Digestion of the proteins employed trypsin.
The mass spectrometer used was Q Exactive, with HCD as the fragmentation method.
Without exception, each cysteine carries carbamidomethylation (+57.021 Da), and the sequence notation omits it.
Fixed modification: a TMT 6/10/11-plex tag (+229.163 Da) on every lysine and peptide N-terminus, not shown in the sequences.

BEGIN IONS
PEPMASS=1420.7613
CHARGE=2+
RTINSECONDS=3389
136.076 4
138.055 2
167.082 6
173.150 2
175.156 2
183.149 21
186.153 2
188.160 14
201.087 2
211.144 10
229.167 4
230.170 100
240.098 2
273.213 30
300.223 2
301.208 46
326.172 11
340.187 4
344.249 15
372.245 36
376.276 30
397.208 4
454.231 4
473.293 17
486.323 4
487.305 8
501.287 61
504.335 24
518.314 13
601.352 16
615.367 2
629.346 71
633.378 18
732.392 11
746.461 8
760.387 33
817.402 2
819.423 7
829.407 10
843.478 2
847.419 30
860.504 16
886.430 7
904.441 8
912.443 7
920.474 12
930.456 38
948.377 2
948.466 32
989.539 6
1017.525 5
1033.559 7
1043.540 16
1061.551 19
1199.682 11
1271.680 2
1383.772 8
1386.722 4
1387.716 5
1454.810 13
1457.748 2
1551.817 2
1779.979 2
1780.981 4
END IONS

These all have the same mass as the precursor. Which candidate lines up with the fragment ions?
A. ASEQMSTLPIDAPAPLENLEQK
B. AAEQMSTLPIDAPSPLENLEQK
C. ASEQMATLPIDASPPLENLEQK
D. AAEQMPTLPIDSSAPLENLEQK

Option B. The number of matched b and y ions is 8 for A, 21 for B, 17 for C and 12 for D.

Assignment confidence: 0.99
Assignments:
* 376.276 = y1
* 504.335 = y2
* 633.378 = y3
* 746.461 = y4
* 860.504 = y5
* 989.539 = y6
* 1199.682 = y8
* 1383.772 = y10
* 1454.810 = y11
* 1779.979 = y14
* 301.208 = b1
* 372.245 = b2
* 501.287 = b3
* 629.346 = b4
* 760.387 = b5
* 847.419 = b6
* 948.466 = b7
* 1061.551 = b8
* 1271.680 = b10
* 1386.722 = b11
* 1457.748 = b12
* 486.323 = y2-H2O
* 487.305 = y2-NH3
* 615.367 = y3-H2O
* 843.478 = y5-NH3
* 1551.817 = y12-H2O
* 829.407 = b6-H2O
* 930.456 = b7-H2O
* 1043.540 = b8-H2O
* 273.213 = a1
* 344.249 = a2
* 473.293 = a3
* 601.352 = a4
* 732.392 = a5
* 819.423 = a6
* 920.474 = a7
* 1033.559 = a8
* 183.149 = LP-CO internal
* 201.087 = AE internal
* 211.144 = LP internal
* 326.172 = PID internal
* 340.187 = PLE internal
* 397.208 = PIDA internal
* 454.231 = PLEN internal
* 230.170 = intact tag
* 1387.716 = b11+i